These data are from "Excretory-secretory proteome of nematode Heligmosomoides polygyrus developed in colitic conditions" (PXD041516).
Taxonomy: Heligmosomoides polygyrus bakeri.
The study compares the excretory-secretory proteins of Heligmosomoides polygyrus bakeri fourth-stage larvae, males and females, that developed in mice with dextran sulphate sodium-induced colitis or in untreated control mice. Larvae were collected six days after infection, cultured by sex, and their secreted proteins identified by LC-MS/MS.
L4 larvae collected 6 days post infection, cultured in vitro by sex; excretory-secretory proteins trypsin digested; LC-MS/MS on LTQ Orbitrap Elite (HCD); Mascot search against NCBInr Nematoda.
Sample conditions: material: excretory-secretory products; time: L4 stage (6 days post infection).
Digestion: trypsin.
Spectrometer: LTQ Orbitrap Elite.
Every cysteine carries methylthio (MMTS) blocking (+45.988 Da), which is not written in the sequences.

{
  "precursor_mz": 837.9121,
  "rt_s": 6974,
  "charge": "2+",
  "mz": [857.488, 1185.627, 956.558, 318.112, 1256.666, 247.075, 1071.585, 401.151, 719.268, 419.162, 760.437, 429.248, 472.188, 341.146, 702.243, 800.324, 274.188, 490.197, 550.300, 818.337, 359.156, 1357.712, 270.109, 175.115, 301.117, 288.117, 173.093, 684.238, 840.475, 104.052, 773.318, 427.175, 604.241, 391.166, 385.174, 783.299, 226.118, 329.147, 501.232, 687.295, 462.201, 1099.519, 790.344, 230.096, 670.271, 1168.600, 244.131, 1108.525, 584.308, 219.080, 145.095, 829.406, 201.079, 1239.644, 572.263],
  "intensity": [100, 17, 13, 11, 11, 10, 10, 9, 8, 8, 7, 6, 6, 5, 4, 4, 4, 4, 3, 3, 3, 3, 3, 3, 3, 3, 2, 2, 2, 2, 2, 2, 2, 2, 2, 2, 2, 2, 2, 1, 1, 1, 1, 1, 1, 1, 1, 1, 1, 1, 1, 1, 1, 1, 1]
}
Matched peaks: y7 = 857.488, y10 = 1185.627, y8 = 956.558, b3 = 318.112, y11 = 1256.666, b2 = 247.075, y9 = 1071.585, b4-H2O = 401.151, b7 = 719.268, b4 = 419.162, y6 = 760.437, y7++ = 429.248, b5-H2O = 472.188, b7-NH3 = 702.243, b8-H2O = 800.324, y2 = 274.188, b5 = 490.197, y4 = 550.300, b8 = 818.337, int(DATA) = 359.156, y12 = 1357.712, int(DAT-H2O) = 270.109, int(AND) = 301.117, int(DAT) = 288.117, int(AT) = 173.093, M immonium = 104.052, b6 = 604.241, a4 = 391.166, int(ATA-H2O) = 226.118, int(NDV) = 329.147, a5 = 462.201, a8 = 790.344, y10-NH3 = 1168.600, int(ATA) = 244.131, y10-H2O++ = 584.308, a2 = 219.080, p-NH3++ = 829.406, y11-NH3 = 1239.644
Possible identities:
1) MDATANDVPPLFEVR (very strong, 99%)
Mods: none
Chemical formula: C73H115N19O24S
Precursor error: +0.8 ppm
Share of listed intensity explained: 90%
Protein match: protein disulfide-isomerase (HPBE_LOCUS18372, A0A183G8Y5)
Taxon: Heligmosomoides polygyrus
Precursor neutral mass: 1673.810 Da
Order not shown by the fragments: M1-D2, P10-L11, F12-E13, V14-R15